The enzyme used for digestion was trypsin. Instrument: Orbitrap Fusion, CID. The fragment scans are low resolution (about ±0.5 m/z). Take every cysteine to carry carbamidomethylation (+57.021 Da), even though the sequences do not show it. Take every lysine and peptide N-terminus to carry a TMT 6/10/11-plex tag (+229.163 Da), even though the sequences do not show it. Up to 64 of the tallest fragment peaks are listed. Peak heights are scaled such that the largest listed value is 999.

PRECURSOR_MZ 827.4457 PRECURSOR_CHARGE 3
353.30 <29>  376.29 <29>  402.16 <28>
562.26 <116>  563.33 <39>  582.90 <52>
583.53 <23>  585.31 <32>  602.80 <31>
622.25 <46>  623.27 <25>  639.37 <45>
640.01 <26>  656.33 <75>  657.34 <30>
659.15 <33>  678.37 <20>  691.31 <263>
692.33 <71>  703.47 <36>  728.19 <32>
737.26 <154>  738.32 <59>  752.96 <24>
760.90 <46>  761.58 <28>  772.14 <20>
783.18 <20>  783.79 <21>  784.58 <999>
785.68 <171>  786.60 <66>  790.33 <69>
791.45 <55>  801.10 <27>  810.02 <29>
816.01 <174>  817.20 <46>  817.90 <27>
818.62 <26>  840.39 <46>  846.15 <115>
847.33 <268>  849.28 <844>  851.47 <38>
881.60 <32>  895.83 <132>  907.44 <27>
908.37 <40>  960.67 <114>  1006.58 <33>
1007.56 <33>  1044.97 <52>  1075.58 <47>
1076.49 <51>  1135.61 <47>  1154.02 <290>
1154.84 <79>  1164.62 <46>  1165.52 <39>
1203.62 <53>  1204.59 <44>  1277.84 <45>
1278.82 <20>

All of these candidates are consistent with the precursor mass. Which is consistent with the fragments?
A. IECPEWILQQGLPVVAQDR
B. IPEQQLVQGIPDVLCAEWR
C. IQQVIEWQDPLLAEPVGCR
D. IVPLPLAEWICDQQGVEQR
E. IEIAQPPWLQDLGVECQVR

E, IEIAQPPWLQDLGVECQVR. Ion types: b and y; matched: 2 for A, 2 for B, 0 for C, 1 for D and 16 for E.

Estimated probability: 99%
Fragment ions: 402.16 (y(3)) | 562.26 (y(4)) | 563.33 (y(4) isotope) | 585.31 (b(3)) | 656.33 (b(4)) | 657.34 (b(4) isotope) | 691.31 (y(5)) | 692.33 (y(5) isotope) | 784.58 (b(5)) | 785.68 (b(5) isotope) | 790.33 (y(6)) | 846.15 (b(13)++) | 847.33 (y(7)) | 849.28 (y(14)++) | 881.60 (b(6)) | 895.83 (b(14)++) | 1075.58 (y(9)) | 1154.02 (b(18)++) | 1164.62 (b(8)) | 1165.52 (b(8) isotope) | 1203.62 (y(10)) | 1204.59 (y(10) isotope) | 1277.84 (b(9)) | 1278.82 (b(9) isotope)